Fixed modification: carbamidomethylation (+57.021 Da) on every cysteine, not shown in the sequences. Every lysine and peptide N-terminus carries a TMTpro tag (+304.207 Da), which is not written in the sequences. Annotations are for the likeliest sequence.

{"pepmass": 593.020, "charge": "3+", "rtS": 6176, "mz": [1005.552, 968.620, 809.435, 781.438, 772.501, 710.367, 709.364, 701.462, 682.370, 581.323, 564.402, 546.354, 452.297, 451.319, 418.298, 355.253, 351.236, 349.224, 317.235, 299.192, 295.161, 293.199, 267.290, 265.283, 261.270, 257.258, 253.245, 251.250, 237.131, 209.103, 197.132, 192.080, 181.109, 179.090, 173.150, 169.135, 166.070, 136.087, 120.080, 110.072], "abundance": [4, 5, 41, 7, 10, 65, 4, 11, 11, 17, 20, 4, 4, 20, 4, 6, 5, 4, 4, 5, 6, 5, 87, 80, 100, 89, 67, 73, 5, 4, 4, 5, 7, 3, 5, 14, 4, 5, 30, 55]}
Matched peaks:
y1+ +K: 451.319
y2+ +I: 564.402
y3+ +H: 701.462
y3++: 351.236
y4+ +A: 772.501
y6+ +PV: 968.620
b2+ +FE: 581.323
b3+ +E: 710.367
b4+ +V: 809.435
b6+ +PV: 1005.552
a3+: 682.370
a4+: 781.438
imm H: 110.072
imm F: 120.080
Ranked matches:
- FEEVPVAHIK, 99%
Intensity explained: 33%; Backbone bonds with an ion: 7 of 9; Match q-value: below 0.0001; From protein: Small ribosomal subunit protein uS11m (Mrps11, G3IHZ9); Residues: 77-86; Measured neutral mass: 1776.038 Da; Order not fixed by the main ion series: F1-E2, P5-V6

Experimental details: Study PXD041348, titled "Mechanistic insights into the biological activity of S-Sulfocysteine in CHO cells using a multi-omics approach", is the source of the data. Material from Cricetulus griseus was analysed. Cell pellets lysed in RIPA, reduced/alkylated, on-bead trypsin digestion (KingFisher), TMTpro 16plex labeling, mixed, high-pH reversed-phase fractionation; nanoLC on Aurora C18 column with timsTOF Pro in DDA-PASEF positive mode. Conditions of this sample: run type: fraction series; strain: CHO-K1 GS; material: cells; extract: tryptic peptides, high pH reversed-phase fraction; fraction: fraction 3. Cleavage enzyme: trypsin. The experiment used timsTOF Pro as its mass spectrometer.